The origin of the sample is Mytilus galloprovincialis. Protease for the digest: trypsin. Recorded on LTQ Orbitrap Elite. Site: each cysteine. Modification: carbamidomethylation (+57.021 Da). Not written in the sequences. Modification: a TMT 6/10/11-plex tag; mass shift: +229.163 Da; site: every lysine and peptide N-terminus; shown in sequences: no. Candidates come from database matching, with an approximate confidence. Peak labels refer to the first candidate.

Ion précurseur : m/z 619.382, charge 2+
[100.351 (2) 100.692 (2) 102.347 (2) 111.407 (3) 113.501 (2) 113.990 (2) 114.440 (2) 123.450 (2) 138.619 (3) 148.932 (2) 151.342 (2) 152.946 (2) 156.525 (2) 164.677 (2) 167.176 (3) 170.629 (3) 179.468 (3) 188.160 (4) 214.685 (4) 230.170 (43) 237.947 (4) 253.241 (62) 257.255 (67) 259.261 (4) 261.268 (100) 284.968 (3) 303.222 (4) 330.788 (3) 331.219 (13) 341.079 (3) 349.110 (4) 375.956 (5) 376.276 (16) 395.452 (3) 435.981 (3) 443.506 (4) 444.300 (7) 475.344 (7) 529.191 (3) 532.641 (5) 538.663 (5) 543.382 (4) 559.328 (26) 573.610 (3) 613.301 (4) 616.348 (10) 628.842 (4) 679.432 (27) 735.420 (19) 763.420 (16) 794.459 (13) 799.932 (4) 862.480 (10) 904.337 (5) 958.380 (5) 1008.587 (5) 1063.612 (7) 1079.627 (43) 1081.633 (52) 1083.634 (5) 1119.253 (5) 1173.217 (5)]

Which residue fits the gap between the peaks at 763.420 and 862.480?
The difference is 99.060, which corresponds to valine (V), residue mass 99.068.

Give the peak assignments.
y1 = 376.276, y2 = 475.344, y4 = 679.432, y5 = 794.459, b1 = 331.219, b2 = 444.300, b3 = 559.328, b4 = 616.348, b5 = 763.420, b6 = 862.480, a1 = 303.222, a5 = 735.420, cleaved tag = 230.170

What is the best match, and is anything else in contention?
TLDGFVK
Estimated confidence: 0.99